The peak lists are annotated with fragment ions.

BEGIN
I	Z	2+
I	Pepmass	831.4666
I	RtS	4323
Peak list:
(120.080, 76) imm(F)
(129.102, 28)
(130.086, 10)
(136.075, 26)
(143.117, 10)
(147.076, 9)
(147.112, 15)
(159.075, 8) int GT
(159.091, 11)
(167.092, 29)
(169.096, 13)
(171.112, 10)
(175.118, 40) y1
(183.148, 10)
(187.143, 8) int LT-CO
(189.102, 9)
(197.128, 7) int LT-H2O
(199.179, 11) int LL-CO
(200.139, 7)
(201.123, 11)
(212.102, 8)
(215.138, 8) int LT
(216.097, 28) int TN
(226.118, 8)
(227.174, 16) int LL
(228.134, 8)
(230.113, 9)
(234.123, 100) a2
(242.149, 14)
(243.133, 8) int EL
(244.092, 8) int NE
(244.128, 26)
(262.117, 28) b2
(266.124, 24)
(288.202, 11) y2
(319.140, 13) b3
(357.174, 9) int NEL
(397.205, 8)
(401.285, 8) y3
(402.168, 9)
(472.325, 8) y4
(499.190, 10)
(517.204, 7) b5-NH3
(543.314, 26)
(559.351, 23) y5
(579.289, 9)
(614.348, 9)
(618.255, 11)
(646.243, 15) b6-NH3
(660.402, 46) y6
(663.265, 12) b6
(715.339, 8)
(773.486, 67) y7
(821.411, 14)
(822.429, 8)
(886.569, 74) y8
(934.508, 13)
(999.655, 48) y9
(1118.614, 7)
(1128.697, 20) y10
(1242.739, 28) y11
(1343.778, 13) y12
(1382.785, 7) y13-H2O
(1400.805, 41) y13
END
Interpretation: [Carbamidomethyl]-GFGTNELLLTSALIR
Certainty: 0.50
Not ruled out: another sequence or form 0.50

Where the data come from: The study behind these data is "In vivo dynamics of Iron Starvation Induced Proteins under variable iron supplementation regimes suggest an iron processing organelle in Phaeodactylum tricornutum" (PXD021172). The biological material was derived from Phaeodactylum tricornutum. The sample: material: cells. Protein digestion was performed with trypsin. These spectra were measured on Q Exactive Plus.